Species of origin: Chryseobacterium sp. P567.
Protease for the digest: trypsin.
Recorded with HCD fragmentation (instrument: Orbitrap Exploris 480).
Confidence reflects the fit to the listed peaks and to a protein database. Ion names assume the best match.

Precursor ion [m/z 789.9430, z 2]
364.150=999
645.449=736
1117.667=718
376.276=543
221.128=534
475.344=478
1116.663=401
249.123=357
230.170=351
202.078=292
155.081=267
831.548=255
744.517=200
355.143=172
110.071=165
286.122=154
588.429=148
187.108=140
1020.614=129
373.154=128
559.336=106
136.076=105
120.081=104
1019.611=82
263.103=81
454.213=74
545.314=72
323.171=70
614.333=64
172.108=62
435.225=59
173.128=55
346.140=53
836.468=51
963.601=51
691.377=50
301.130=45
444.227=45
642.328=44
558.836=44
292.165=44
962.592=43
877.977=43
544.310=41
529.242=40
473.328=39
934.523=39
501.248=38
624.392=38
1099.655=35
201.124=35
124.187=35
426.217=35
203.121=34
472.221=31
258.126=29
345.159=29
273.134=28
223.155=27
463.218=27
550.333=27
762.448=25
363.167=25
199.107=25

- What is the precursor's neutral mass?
  By the relation M = (m/z − 1.00728) × 2, M is 1577.871 Da.

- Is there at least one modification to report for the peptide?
  Yes. Mods: a TMT 6/10/11-plex tag on K13.

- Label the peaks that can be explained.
  376.276 = y1, 475.344 = y2, 588.429 = y3, 645.449 = y4, 744.517 = y5, 831.548 = y6, 962.592 = y7, 1019.611 = y8, 1116.663 = y9, 558.836 = y9++, 249.123 = b2, 364.150 = b3, 463.218 = b4, 346.140 = b3-H2O, 221.128 = a2, 435.225 = a4, 155.081 = PG internal, 187.108 = SV internal, 263.103 = FD internal, 286.122 = PGM internal, 373.154 = PGMS internal, 472.221 = PGMSV internal, 529.242 = PGMSVG internal, 120.081 = immonium F, 230.170 = intact tag, 963.601 = y7 13C

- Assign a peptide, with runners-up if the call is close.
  {"TFDVPGMSVGIVK[TMT6plex]": "confident, 99%"}